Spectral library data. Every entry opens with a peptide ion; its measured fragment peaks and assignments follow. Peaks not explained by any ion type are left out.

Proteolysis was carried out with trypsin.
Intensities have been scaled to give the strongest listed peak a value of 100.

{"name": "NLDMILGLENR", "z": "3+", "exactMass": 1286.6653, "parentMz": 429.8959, "mz_values": [104.053, 175.119, 200.139, 228.134, 272.134, 289.160, 343.161, 418.204, 474.198, 531.288, 588.312, 701.391], "intensity_values": [8, 10, 34, 56, 11, 43, 50, 48, 7, 12, 100, 12], "ion": ["imm M", "y1", "a2", "b2", "y2-NH3", "y2", "b3", "y3", "b4", "y4", "y5", "y6"]}
Est. probability: 0.99

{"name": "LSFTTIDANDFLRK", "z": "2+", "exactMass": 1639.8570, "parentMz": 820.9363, "mz_values": [120.081, 147.113, 173.129, 183.113, 201.123, 207.113, 221.129, 235.107, 249.123, 330.182, 532.278, 563.366, 792.428, 863.473, 978.500, 1091.586, 1192.628, 1293.680], "intensity_values": [100, 12, 12, 15, 21, 9, 11, 13, 13, 24, 15, 28, 15, 47, 85, 46, 47, 26], "ion": ["imm F", "y1", "a2", "b2-H2O", "b2", "internal-SF-CO", "internal-FT-CO", "internal-SF", "internal-FT", "b3-H2O", "b5-H2O", "y4", "y6", "y7", "y8", "y9", "y10", "y11"]}
Est. probability: 0.99

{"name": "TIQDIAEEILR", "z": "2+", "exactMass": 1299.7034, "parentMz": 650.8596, "mz_values": [101.071, 175.119, 187.144, 201.086, 215.139, 216.097, 242.150, 244.093, 271.176, 288.203, 330.129, 343.196, 357.176, 401.287, 440.212, 443.212, 458.223, 530.330, 534.786, 641.360, 659.372, 730.409, 843.493, 958.520, 1068.566, 1069.556, 1086.578], "intensity_values": [29, 11, 100, 4, 20, 2, 2, 19, 2, 6, 2, 2, 6, 6, 3, 2, 7, 13, 3, 2, 15, 42, 22, 29, 3, 11, 31], "ion": ["imm Q", "y1", "a2", "internal-AE", "b2", "internal-QD-CO", "internal-IQ", "internal-QD", "y2-NH3", "y2", "internal-AEE", "b3", "internal-IQD", "y3", "b4-H2O", "internal-IAEE", "b4", "y4", "y9-H2O 2+", "y5-H2O", "y5", "y6", "y7", "y8", "y9-H2O", "y9-NH3", "y9"]}
Est. probability: 0.99